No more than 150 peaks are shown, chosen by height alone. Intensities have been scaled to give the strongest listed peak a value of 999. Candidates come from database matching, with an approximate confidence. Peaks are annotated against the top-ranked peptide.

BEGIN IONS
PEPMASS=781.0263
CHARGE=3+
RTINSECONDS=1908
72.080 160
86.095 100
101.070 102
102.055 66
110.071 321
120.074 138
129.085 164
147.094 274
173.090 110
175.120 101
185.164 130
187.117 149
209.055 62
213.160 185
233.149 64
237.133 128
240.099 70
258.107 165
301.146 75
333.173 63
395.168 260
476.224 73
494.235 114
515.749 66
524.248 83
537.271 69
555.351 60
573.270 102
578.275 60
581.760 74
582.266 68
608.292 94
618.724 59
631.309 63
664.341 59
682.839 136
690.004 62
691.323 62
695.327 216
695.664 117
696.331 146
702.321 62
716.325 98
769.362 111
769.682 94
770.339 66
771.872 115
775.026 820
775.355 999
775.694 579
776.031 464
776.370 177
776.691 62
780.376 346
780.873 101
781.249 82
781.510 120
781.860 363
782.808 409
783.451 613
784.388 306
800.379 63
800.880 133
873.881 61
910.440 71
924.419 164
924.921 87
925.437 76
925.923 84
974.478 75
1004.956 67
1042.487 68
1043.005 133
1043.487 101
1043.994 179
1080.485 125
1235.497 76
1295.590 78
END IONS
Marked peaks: 775.355 = p-H2O+++ isotope; 775.026 = p-H2O+++; 775.694 = p-H2O+++ 2nd isotope; 776.031 = p-H2O+++ 3rd isotope; 110.071 = imm H; 395.168 = b3; 695.327 = y18+++; 258.107 = b2; 924.419 = y16++; 72.080 = imm V; 1080.485 = y9; 695.664 = y18+++ isotope; 494.235 = b4; 101.070 = imm Q; 86.095 = imm L/I; 716.325 = y12++; 924.921 = y16++ isotope; 524.248 = b9++; 581.760 = b10++; 476.224 = b4-H2O; 910.440 = b8; 240.099 = b2-H2O; 1042.487 = y18++; 582.266 = b10++ isotope; 1004.956 = b17++; 102.055 = a1; 515.749 = b9-NH3++; 631.309 = b11++; 800.379 = y14++; 333.173 = y3
Call: EQHVTFPAHDVNEDLFEEGK
How sure: very likely, 90%
Formula: C103H149N27O36
Theoretical neutral mass: 2340.0659 Da
Precursor error: -3.7 ppm
Share of listed intensity explained: 47%
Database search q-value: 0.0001
Species: Methylotuvimicrobium alcaliphilum
Observed mass: 2340.057 Da
Stretches of unproven order: E1-Q2, T5-F6, P7-A8, N12-E17, E18-K20

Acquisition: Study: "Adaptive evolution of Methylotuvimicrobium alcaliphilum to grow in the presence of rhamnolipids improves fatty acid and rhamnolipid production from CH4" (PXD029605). The sample is from Methylotuvimicrobium alcaliphilum 20Z. Sample details: material: cells; medium: Pi medium with methane. Enzyme: trypsin. Acquisition was done on 6550 iFunnel Q-TOF LC/MS.